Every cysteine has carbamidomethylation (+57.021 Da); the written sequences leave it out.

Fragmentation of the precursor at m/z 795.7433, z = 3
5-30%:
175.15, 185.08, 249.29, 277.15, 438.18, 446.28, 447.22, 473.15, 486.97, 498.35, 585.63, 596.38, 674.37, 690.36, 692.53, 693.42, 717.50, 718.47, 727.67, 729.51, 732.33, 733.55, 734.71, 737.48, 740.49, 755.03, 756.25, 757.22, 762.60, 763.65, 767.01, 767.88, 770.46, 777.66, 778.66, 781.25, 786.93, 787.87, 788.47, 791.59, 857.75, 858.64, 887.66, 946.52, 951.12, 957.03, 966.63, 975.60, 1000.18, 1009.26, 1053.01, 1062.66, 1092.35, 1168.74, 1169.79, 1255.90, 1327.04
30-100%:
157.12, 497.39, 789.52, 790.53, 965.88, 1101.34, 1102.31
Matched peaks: 175.15: y_1; 446.28: y_4; 717.50: y_7; 788.47: y_8; 887.66: y_9; 1168.74: y_12; 732.33: y_15 2+; 781.25: y_16 2+; 965.88: y_20 2+; 1009.26: y_21 2+; 1101.34: y_23 2+; 734.71: y_23 3+; 185.08: b_2; 1062.66: b_23 2+; 770.46: y_8-H2O; 1000.18: y_21-H2O 2+; 438.18: b_5-H2O; 157.12: a_2 or y_1-H2O; 693.42: b_15 2+ or b_8-H2O; 789.52: p-H2O 3+; 718.47: y_7 isotope; 1169.79: y_12 isotope
Best hit: SPPSSPSANPHASPALVASALPSSR, probability 0.99
Modified residues: none
Intensity explained: 45%
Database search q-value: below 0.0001
Protein's organism: Toxoplasma gondii
Neutral mass: 2384.208 Da

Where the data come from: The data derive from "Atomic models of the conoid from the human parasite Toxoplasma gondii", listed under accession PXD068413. This sample is of Toxoplasma gondii origin. Enzyme: trypsin. The instrument was Orbitrap Eclipse. Fragment m/z values are accurate only to about 0.5.